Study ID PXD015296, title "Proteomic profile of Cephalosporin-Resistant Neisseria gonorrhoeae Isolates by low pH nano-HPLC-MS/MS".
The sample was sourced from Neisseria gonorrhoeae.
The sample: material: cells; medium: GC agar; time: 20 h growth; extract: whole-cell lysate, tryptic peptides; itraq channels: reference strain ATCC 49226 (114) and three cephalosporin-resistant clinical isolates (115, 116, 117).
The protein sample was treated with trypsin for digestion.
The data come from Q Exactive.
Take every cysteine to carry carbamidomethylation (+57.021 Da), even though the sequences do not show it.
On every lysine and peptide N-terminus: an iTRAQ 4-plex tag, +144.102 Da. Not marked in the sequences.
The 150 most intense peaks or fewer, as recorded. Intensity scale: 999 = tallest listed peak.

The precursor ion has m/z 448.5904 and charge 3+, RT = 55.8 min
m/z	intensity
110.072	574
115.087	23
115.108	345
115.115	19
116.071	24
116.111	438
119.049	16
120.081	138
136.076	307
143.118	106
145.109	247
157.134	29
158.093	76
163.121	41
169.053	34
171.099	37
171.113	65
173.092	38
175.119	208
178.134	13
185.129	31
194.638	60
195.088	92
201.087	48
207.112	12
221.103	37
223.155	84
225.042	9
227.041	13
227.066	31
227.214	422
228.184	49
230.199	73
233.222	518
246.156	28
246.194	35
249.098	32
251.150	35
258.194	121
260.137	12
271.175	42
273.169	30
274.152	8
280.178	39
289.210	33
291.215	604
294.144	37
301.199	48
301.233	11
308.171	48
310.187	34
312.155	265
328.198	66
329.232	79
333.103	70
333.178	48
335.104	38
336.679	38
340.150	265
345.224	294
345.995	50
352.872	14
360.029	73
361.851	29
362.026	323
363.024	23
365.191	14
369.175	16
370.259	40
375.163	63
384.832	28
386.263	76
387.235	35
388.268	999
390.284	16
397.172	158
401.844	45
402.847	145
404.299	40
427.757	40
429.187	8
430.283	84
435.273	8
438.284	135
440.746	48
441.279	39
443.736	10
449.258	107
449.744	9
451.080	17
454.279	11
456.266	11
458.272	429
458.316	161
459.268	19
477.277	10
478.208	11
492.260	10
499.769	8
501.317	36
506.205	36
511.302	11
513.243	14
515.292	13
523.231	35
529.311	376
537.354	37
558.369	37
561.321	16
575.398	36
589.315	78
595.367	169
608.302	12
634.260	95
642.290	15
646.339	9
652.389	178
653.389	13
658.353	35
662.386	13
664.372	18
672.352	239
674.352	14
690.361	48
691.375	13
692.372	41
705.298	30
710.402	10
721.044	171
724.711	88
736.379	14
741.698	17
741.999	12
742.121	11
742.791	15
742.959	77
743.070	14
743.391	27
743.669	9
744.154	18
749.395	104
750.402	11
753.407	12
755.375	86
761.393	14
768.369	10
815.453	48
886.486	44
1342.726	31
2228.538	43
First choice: LAEAYGHIGIR
Probability: 99%
PTMs: only the fixed ones; Monoisotopic mass: 1342.7479 Da; Precursor mass error: +1.1 ppm; Intensity explained: 36%; Bond coverage: 9 of 10; Precursor neutral mass: 1342.749 Da
Ion assignments:
  175.119 y1
  345.224 y3
  595.367 y5
  652.389 y6
  815.453 y7
  886.486 y8
  258.194 b1
  329.232 b2
  458.272 b3
  529.311 b4
  692.372 b5
  749.395 b6
  443.736 b7(2+)
  158.093 y1-NH3
  271.175 y2-NH3
  328.198 y3-NH3
  441.279 y4-NH3
  511.302 b4-H2O
  230.199 a1
  301.233 a2
  430.283 a3
  501.317 a4
  308.171 internal GHI
  365.191 internal GHIG
  429.187 internal AYGH
  110.072 H immonium
  136.076 Y immonium
  145.109 intact tag
  115.108 reporter ion
  115.115 reporter ion
  116.111 reporter ion
  653.389 y6+i
  750.402 b6+i